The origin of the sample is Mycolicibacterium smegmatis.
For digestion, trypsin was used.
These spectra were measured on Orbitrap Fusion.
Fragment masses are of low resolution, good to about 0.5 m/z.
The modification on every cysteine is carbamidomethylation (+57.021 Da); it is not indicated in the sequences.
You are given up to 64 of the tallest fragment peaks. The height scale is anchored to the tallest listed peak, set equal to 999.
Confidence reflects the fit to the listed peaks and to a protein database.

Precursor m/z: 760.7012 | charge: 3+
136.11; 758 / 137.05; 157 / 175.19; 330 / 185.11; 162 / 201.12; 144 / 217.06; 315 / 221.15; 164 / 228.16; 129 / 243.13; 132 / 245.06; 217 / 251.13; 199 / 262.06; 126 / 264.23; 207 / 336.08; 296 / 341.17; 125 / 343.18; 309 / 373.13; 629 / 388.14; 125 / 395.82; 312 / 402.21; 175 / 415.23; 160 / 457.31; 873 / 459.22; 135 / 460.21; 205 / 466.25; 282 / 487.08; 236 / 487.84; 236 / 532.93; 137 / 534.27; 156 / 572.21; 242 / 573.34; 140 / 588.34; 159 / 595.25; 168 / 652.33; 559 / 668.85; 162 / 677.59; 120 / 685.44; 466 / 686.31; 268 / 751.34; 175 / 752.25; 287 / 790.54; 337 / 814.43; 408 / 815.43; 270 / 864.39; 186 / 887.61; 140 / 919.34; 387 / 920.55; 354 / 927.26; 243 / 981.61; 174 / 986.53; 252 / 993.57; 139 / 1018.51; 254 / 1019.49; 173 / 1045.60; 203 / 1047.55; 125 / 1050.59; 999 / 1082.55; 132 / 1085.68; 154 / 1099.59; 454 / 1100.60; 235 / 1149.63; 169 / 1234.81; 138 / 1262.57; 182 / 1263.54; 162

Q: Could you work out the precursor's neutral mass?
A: From (m/z − 1.00728) × 3 we get 2279.082 Da.

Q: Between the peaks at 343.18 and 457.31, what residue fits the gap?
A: The gap is 114.13, which matches asparagine (N), residue mass 114.04.

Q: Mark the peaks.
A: 457.31 y4, 136.11 imm(Y), 685.44 y6, 1099.59 y10, 814.43 y7, 919.34 b8, 790.54 b7, 175.19 y1, 395.82 b7^2, 343.18 y3, 815.43 y7 iso1, 686.31 y6 iso1, 1018.51 b9, 572.21 y5, 1100.60 y10 iso1, 460.21 b8^2, 251.13 b2, 1262.57 y11, 1019.49 b9 iso1, 1263.54 y11 iso1, 532.93 b14^3, 1082.55 y10-NH3, 228.16 y2-H2O, 388.14 b3, 677.59 b12^2 or y18^3

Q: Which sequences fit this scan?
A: LHHVSTDEVYGDLELDNPAR, probability 99%

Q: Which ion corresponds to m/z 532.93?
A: m/z: 532.93 | Ion: b14^3 | Description: the first 14 residues (LHHVSTDEVYGDLE), charge 3+

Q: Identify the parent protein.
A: dTDP-glucose 4,6-dehydratase (rmlB, A0QSK6), residues 115 to 134.

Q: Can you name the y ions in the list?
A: y1, y3, y4, y5, y6, y7, y10 and y11.

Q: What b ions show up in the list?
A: b2, b3, b7, b8, b9 and b14.